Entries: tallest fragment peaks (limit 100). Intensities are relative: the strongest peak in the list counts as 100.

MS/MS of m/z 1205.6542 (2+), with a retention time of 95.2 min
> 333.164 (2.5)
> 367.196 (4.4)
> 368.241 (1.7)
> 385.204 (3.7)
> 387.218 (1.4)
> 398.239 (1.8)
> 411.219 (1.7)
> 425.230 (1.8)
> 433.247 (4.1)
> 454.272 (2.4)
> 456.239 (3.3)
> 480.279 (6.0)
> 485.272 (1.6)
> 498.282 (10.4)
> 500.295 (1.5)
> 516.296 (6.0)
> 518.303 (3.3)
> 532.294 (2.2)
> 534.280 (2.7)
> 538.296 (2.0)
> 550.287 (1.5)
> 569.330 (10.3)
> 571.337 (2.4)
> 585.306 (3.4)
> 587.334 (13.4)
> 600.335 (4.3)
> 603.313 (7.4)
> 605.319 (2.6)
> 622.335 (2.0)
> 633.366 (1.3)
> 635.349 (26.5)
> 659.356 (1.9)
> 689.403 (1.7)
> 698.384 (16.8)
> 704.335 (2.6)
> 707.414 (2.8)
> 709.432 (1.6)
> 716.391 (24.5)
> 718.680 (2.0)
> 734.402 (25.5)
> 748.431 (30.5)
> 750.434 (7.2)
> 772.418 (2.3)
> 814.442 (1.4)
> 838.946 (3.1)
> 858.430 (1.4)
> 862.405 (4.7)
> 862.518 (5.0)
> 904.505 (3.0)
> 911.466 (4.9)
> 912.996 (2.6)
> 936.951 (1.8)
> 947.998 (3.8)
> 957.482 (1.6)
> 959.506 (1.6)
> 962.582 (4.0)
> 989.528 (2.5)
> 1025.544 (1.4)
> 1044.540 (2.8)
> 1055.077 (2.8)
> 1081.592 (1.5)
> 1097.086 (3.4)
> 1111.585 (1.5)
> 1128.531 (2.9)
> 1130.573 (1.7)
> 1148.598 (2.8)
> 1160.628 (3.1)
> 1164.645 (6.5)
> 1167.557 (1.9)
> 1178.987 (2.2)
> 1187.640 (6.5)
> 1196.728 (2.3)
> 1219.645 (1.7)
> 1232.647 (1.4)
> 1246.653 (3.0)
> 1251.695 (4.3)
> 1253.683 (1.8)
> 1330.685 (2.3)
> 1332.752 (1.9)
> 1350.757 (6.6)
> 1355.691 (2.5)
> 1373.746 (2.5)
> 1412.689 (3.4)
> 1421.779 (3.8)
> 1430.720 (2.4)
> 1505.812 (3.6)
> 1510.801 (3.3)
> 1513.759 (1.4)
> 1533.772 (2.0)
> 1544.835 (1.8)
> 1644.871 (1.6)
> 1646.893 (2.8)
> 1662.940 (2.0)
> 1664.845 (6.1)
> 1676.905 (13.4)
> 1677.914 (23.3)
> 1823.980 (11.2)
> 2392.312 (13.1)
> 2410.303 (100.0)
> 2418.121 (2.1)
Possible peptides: {"SLTTIAFPASAVSTTTILPSYIR": "99%"}
Modified residues: none; Molecular formula: C110H180N26O34; Theoretical neutral mass: 2409.3155 Da; Bond coverage: 12 of 22; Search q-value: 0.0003
Fragment matches:
b4-H2O: 385.204
b5-H2O: 498.282
b5: 516.296
y4: 538.296
b6-H2O: 569.330
b6: 587.334
y5: 635.349
b7-H2O: 716.391
b7: 734.402
y6: 748.431
y16^2+: 838.946
y18^2+: 947.998
y8: 962.582
b10: 989.528
y20^2+: 1055.077
y21-NH3^2+: 1097.086
y10: 1164.645
b13: 1246.653
y11: 1251.695
y12-H2O: 1332.752
y12: 1350.757
y13: 1421.779
b15-H2O: 1430.720
b17-H2O: 1644.871
y16: 1676.905
y16 13C: 1677.914
y17: 1823.980
prec: 2410.303

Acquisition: Peptides were generated by digestion with trypsin. For these measurements the instrument was timsTOF Pro.